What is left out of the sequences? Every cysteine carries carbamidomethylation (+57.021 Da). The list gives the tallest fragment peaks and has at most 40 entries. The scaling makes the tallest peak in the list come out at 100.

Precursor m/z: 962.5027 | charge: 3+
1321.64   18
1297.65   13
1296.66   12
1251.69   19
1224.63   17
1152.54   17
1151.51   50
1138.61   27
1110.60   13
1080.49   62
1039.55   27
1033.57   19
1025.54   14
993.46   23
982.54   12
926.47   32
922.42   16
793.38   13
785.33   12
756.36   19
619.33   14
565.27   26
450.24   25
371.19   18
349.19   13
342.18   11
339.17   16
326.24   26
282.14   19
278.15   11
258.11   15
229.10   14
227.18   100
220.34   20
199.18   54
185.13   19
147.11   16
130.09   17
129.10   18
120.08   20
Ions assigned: 147.11 (y1 +K), 278.15 (y2 +M), 349.19 (y3 +A), 450.24 (y4 +T), 565.27 (y5 +D), 793.38 (y7 +DI), 922.42 (y8 +E), 993.46 (y9 +A), 1080.49 (y10 +S), 1151.51 (y11 +A), 1321.64 (y13 +GI), 227.18 (b2 +IL), 326.24 (b3 +V), 982.54 (b9), 1138.61 (b11 +VG), 1251.69 (b12 +I), 129.10 (y1-H2O), 130.09 (y1-NH3), 199.18 (a2), 185.13 (internal-LA), 229.10 (internal-PM), 258.11 (internal-AEG), 342.18 (internal-PMI), 371.19 (internal-LAEG)
Matches: {"ILVPMIN[Deamidated]EAVGILAEGIASAEDIDTAMK": "high"}
Modified residues: deamidation on N7
Chemical formula: C126H213N29O43S2
Monoisotopic mass: 2884.4813 Da
Mass error: +1.7 ppm
Matched intensity: 69%
Observed mass: 2884.486 Da
Residues the ladder does not order: P4-A9, V10-G11, L13-E15, G16-I17, D22-I23

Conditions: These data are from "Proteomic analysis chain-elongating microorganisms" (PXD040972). The protease used was trypsin. MS instrument: Q Exactive | fragmentation: HCD.